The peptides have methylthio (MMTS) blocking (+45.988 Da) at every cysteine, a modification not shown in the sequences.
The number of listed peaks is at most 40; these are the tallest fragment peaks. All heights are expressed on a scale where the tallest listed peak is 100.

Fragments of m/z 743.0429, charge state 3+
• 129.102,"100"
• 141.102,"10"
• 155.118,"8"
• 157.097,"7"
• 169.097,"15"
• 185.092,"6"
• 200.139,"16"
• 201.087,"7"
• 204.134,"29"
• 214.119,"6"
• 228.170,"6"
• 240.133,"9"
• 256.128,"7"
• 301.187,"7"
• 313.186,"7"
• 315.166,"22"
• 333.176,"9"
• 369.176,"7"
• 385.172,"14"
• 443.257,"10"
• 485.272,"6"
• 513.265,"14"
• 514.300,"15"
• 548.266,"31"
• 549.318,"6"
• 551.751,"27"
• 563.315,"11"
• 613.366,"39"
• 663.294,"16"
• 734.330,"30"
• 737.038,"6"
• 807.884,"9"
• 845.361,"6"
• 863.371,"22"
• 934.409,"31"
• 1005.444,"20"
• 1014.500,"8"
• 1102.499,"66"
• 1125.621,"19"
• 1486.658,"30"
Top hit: KATAAAVKPSAEPAAEAN[Deamidated]GSAEGK (very strong)
Intensity explained: 95%
Cleavages seen: 15 of 23
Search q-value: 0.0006
Source protein: Clu domain-containing protein (Mp_6g08800, A0AAF6BQ08)
Residues: 1446-1469
Precursor neutral mass: 2226.107 Da
Interpreted peaks:
129.102 y1-H2O
141.102 internal PA-CO
157.097 internal PS-CO
169.097 internal PA
185.092 internal PS
200.139 b2
201.087 internal AE
204.134 y2
214.119 internal AAA
228.170 internal VK
240.133 internal PAA
256.128 internal PSA
301.187 b3
313.186 internal KPS
315.166 y3-H2O
333.176 y3
369.176 internal AEPA
385.172 internal PSAE
443.257 b5
514.300 b6
548.266 y6
551.751 y12++
563.315 b12++
613.366 b7
663.294 y7
734.330 y8
737.038 parent-H2O+++
807.884 y17++
845.361 y9-H2O
863.371 y9
934.409 y10
1005.444 y11
1014.500 y22++
1102.499 y12
1125.621 b12
1486.658 y16

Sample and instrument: The sample was obtained from Marchantia polymorpha. Digested with trypsin. Instrument: Orbitrap Exploris 480, HCD.